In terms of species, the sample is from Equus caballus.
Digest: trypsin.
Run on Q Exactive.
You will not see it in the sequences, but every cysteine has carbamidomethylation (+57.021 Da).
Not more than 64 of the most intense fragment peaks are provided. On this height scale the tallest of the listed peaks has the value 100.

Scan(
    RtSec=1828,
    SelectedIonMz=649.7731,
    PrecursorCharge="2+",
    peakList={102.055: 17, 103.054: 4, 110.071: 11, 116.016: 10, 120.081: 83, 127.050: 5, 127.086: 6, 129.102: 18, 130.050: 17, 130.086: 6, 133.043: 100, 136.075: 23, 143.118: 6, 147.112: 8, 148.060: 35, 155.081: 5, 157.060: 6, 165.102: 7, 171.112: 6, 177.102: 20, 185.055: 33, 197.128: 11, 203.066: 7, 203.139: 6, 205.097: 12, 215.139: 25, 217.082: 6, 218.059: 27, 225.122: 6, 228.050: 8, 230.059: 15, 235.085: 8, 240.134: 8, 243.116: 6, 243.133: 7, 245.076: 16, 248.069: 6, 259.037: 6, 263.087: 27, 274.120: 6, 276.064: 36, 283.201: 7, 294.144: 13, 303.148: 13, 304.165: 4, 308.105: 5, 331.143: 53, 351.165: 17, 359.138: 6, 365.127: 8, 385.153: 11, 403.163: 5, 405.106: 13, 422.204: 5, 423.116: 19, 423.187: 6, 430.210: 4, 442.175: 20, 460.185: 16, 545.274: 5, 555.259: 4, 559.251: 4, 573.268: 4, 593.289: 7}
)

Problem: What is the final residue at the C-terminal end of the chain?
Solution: E, glutamate.

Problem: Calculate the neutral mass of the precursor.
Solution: 1297.532 Da [(m/z − 1.00728) × 2].

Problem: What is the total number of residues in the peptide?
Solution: Number of residues: 11.

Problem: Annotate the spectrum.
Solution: 133.043 [imm(C(cam))] | 120.081 [imm(F)] | 331.143 [ICG internal] | 148.060 [y1] | 263.087 [y2] | 215.139 [a2] | 442.175 [b4-H2O] | 423.116 [y3] | 102.055 [a1] | 130.050 [y1-H2O] | 245.076 [y2-H2O] | 460.185 [b4] | 405.106 [y3-H2O] | 385.153 [b3-H2O] | 365.127 [GFC internal] | 243.133 [b2] | 225.122 [b2-H2O] | 545.274 [a5] | 403.163 [b3] | 430.210 [CGLV internal] | 573.268 [b5] | 555.259 [b5-H2O] | 304.165 [VGF internal]

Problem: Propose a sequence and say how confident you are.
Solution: EICGLVGFCDE
ID confidence: confident